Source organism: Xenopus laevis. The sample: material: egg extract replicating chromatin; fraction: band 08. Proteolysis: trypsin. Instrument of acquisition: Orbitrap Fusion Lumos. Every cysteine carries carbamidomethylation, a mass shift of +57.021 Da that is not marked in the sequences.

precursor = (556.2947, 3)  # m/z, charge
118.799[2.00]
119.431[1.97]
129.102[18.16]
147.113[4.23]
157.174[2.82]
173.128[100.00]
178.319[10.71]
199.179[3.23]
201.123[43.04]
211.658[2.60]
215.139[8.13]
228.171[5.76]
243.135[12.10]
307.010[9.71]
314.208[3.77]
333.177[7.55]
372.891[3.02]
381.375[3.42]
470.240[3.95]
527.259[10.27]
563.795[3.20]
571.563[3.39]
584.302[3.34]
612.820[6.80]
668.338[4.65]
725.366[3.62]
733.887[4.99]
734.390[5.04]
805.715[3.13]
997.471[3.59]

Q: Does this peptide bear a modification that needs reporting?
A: No modification to report.

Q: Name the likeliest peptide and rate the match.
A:
1. SLLEVKNENLGHGEK (99%)

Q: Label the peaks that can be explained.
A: 129.10 [y1-H2O+], 147.11 [y1+], 173.13 [a2+], 201.12 [b2+], 215.14 [internal LE-CO], 228.17 [internal VK], 243.14 [internal LE], 314.21 [b3+], 333.18 [y3+], 470.24 [y4+], 527.26 [y5+], 612.82 [y11++], 668.34 [y12-H2O++], 725.37 [y13-NH3++], 733.89 [y13++], 734.39 [y13++ isotope], 997.47 [y9+]

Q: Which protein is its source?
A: Replication protein A 70 kDa DNA-binding subunit (rpa1, Q01588), residues 435 to 449 (other genes whose proteins hold it: 4).

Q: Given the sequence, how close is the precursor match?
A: A theoretical m/z of 556.2968 puts the error at -3.8 ppm.

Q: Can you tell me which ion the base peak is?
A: It is a2+ at m/z 173.128: the first 2 residues (SL), charge 1+, minus CO.

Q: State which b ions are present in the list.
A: b2 and b3.